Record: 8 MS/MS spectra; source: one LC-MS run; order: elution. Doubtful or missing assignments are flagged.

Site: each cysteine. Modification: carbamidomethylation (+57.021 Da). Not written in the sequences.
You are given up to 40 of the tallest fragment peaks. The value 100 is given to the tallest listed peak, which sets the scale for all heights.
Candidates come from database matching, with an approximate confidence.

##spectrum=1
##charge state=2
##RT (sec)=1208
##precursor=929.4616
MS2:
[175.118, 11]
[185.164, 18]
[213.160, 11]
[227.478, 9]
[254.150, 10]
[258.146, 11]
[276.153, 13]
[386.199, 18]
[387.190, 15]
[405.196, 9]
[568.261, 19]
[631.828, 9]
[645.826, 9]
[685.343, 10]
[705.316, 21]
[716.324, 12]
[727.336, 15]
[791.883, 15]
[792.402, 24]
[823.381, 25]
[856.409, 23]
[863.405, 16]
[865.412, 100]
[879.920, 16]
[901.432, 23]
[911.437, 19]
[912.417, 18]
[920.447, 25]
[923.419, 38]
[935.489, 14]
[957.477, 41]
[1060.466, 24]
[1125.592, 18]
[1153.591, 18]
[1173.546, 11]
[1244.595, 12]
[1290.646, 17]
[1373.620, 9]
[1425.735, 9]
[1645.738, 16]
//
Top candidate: no confident match

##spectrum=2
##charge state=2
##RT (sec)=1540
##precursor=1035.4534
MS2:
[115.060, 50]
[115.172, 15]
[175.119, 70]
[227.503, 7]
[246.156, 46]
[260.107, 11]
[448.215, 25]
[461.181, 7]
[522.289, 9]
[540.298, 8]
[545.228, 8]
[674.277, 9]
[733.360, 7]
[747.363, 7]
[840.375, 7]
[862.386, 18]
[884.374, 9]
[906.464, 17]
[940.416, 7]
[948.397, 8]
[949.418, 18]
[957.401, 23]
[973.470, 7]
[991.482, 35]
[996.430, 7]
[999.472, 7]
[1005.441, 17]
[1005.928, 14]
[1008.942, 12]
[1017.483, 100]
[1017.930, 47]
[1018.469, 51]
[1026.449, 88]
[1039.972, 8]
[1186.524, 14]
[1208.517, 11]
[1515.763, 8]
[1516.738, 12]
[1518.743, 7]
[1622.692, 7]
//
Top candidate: GDRSEELAVNDDLADSDAR and a sodium ion in place of a proton (+21.982 Da), position not fixed by the fragments
Match confidence: low
Could also be: none
Annotated peaks: 175.119 -> y1, 246.156 -> y2, 448.215 -> y4, 545.228 -> b5, 674.277 -> b6, 747.363 -> y7, 884.374 -> y8, 940.416 -> y17-H2O 2+, 948.397 -> b18 2+, 1026.449 -> precursor-H2O 2+, 1186.524 -> b11, 1622.692 -> b15

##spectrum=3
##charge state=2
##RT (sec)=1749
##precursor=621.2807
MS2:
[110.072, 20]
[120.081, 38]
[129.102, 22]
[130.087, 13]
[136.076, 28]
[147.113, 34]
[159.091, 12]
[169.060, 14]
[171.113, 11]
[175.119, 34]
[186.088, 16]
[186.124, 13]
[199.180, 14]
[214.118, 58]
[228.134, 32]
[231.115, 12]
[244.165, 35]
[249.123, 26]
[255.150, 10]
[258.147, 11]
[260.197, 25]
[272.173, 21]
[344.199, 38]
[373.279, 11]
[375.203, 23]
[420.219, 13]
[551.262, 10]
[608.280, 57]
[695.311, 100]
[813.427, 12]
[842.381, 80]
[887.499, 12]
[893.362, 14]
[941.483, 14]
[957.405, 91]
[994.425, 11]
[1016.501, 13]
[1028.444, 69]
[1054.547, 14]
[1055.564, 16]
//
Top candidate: GGVAN[Deamidated]FSGMTGSR
Match confidence: very high
Could also be: none
Modifications: deamidation on N5
Elemental formula: C50H80N16O19S
Explained intensity: 55%
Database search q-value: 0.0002
Protein match: Serpin domain-containing protein (LOC786410, F1MMS7)
Annotated peaks: 120.081 -> immonium F, 171.113 -> internal VA, 175.119 -> y1, 186.124 -> a3, 214.118 -> b3, 228.134 -> internal GVA, 420.219 -> y4, 551.262 -> y5, 608.280 -> y6, 695.311 -> y7, 842.381 -> y8, 957.405 -> y9, 1028.444 -> y10

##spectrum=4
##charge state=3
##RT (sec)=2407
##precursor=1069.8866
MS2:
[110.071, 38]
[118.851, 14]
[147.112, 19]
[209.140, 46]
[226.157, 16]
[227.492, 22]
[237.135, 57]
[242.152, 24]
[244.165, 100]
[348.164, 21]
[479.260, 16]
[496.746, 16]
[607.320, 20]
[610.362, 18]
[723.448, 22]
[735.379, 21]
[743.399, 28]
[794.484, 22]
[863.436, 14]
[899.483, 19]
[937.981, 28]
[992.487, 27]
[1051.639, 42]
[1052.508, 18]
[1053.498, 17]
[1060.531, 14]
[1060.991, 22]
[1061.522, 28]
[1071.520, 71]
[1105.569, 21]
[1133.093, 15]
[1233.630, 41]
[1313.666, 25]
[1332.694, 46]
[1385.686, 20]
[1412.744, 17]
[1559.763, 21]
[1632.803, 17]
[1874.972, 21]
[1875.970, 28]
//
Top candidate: HVELQQQELQVPEVHVELQQQESQVPK selected as M+1
Match confidence: high
Could also be: none
Modifications: none
Elemental formula: C139H224N40O47
Explained intensity: 61%
Protein match: IVL protein (IVL, A6QNU2)
Annotated peaks: 110.071 -> immonium H, 147.112 -> y1, 209.140 -> a2, 226.157 -> y2-H2O, 237.135 -> b2, 242.152 -> internal LQ, 244.165 -> y2, 348.164 -> b3-H2O, 479.260 -> b4, 496.746 -> b8 2+, 607.320 -> b5, 735.379 -> b6, 863.436 -> b7, 937.981 -> y16 2+, 992.487 -> b8, 1105.569 -> b9, 1233.630 -> b10, 1313.666 -> y11, 1332.694 -> b11, 1412.744 -> y12, 1874.972 -> y16, 1875.970 -> b16-H2O

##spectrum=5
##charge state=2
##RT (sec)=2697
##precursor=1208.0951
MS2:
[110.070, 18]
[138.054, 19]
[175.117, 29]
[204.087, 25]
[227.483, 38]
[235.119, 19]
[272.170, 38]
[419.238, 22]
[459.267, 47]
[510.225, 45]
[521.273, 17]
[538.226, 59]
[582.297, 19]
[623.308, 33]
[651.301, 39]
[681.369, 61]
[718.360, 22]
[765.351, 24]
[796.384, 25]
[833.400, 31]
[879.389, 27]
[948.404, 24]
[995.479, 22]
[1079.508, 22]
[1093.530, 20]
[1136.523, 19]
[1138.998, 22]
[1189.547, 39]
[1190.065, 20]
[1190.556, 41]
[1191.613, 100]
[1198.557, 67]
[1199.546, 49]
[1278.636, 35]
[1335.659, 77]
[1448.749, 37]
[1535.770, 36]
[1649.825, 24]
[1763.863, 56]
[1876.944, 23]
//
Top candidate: LDDGHLNNSLGSPVQADVYFPR selected as M+1
Match confidence: very high
Could also be: none
Modifications: none
Elemental formula: C106H160N30O35
Explained intensity: 72%
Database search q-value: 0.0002
Protein match: Galectin (LGALSL, A0A3Q1MR14)
Annotated peaks: 110.070 -> immonium H, 175.117 -> y1, 272.170 -> y2, 419.238 -> y3, 510.225 -> a5, 538.226 -> b5, 582.297 -> y4, 623.308 -> a6, 651.301 -> b6, 681.369 -> y5, 765.351 -> b7, 796.384 -> y6, 879.389 -> b8, 948.404 -> b9-H2O, 995.479 -> y8, 1079.508 -> b10, 1093.530 -> y20 2+, 1136.523 -> b11, 1191.613 -> y10, 1198.557 -> precursor-H2O 2+, 1278.636 -> y11, 1335.659 -> y12, 1448.749 -> y13, 1535.770 -> y14, 1649.825 -> y15, 1763.863 -> y16, 1876.944 -> y17

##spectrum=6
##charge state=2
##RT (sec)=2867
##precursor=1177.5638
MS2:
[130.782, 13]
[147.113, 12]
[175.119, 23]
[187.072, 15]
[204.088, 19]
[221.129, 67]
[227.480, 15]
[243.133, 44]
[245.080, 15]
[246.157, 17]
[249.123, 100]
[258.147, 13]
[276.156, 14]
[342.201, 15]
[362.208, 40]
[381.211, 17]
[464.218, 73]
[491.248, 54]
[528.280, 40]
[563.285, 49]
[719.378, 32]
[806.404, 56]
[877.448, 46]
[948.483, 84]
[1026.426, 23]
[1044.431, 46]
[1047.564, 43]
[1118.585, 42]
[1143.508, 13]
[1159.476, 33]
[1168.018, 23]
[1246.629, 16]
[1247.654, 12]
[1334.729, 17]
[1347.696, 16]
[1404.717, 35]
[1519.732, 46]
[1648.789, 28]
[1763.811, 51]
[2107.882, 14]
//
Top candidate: TFLEVDEN[Deamidated]GTQAVAASGVVGMEK selected as M+1
Match confidence: high
Could also be: none
Modifications: deamidation on N8
Elemental formula: C100H161N25O38S
Explained intensity: 69%
Protein match: Serpin family B member 12 (SERPINB12, E1BDF5)
Annotated peaks: 147.113 -> y1, 221.129 -> a2, 243.133 -> internal LE, 249.123 -> b2, 258.147 -> y2-H2O, 276.156 -> y2, 342.201 -> internal LEV, 362.208 -> b3, 464.218 -> y4, 491.248 -> b4, 563.285 -> y5, 719.378 -> y7, 806.404 -> y8, 877.448 -> y9, 948.483 -> y10, 1118.585 -> y12, 1347.696 -> y14, 1404.717 -> y15, 1519.732 -> y16, 1648.789 -> y17, 1763.811 -> y18

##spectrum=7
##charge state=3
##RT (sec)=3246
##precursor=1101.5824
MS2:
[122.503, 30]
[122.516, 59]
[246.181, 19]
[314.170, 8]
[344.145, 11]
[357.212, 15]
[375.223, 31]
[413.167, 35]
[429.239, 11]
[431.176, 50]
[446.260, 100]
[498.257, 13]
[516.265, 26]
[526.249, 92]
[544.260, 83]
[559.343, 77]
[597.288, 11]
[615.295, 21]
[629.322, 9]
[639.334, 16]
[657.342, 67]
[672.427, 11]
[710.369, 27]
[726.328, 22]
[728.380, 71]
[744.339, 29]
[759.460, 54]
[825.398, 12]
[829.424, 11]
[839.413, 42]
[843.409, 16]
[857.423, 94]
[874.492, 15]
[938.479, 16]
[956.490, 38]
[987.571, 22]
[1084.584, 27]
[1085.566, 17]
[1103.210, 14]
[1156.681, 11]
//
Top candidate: not identified

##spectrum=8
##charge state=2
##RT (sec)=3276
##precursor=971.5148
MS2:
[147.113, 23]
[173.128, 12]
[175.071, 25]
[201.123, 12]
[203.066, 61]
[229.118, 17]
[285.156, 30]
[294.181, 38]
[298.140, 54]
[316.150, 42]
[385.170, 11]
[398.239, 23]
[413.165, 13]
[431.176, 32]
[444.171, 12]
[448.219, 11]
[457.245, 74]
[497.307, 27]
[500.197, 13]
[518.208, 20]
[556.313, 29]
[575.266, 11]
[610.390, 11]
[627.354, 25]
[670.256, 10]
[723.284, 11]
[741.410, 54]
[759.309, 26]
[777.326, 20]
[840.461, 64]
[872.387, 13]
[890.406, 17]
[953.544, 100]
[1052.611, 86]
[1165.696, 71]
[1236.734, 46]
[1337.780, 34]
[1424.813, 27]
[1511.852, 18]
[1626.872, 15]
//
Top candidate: DSLDSSTALVLVNAVYFK
Match confidence: moderate
Could also be: none
Annotated peaks: 147.113 -> y1, 173.128 -> internal SL-CO, 175.071 -> a2, 201.123 -> internal SL, 203.066 -> b2, 229.118 -> internal LD, 285.156 -> internal VNA, 294.181 -> y2, 298.140 -> b3-H2O, 316.150 -> b3, 398.239 -> internal LVNA, 413.165 -> b4-H2O, 431.176 -> b4, 448.219 -> internal NAVY, 457.245 -> y3, 500.197 -> b5-H2O, 518.208 -> b5, 556.313 -> y4, 627.354 -> y5, 759.309 -> b8-H2O, 777.326 -> b8, 840.461 -> y7, 890.406 -> b9, 953.544 -> y8, 1052.611 -> y9, 1165.696 -> y10, 1236.734 -> y11, 1337.780 -> y12, 1424.813 -> y13, 1511.852 -> y14, 1626.872 -> y15

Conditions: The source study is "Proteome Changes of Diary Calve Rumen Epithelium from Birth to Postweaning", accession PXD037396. The analysed material came from Bos taurus. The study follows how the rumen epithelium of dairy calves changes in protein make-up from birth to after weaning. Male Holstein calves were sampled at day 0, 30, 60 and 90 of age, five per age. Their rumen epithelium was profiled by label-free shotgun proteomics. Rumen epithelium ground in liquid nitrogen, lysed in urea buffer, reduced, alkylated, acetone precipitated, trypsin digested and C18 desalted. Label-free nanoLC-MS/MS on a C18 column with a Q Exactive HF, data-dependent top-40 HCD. Sample conditions: strain: Holstein; material: rumen epithelium. Digestion of the proteins employed trypsin. Spectra from Q Exactive HF, fragmentation method HCD.